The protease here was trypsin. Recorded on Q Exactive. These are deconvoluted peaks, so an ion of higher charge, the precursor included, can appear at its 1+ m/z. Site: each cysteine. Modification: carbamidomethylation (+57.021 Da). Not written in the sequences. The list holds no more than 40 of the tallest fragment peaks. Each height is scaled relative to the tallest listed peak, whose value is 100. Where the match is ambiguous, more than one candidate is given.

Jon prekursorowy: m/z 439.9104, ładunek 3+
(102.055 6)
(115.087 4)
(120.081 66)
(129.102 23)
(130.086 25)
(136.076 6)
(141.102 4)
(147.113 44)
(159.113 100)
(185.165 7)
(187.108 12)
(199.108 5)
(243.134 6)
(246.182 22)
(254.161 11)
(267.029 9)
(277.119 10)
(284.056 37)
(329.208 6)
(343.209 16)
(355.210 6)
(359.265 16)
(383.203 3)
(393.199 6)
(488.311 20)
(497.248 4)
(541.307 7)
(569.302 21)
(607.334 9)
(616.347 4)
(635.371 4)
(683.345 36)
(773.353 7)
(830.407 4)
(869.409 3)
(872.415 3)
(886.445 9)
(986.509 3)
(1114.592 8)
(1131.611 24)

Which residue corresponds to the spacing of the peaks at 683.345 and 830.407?
A difference of 147.062 is observed; it matches phenylalanine (F), residue mass 147.068.

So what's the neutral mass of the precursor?
Neutral mass: 1316.709 Da; formula: (m/z − 1.00728) × 3.

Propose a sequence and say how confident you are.
SVRPENFELVK
Confidence: almost certain

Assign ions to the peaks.
y1 147.11; y2 246.18; y3 359.27; y4 488.31; y5 635.37; y9 1131.61; b2 187.11; b3 343.21; b5 569.30; b6 683.35; b7 830.41; y1-H2O 129.10; y1-NH3 130.09; y9-NH3 1114.59; y10-NH3++ 607.33; a2 159.11; a5 541.31; int EL 243.13; int RP 254.16; int FE 277.12; int RPE 383.20; int RPEN 497.25; imm. E 102.06; imm. F 120.08

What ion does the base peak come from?
m/z 159.113 corresponds to a2, i.e. the first 2 residues (SV), charge 1+, minus CO.

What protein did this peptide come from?
Matrilin-1 (matn1, A5WWJ4), residues 278 to 288.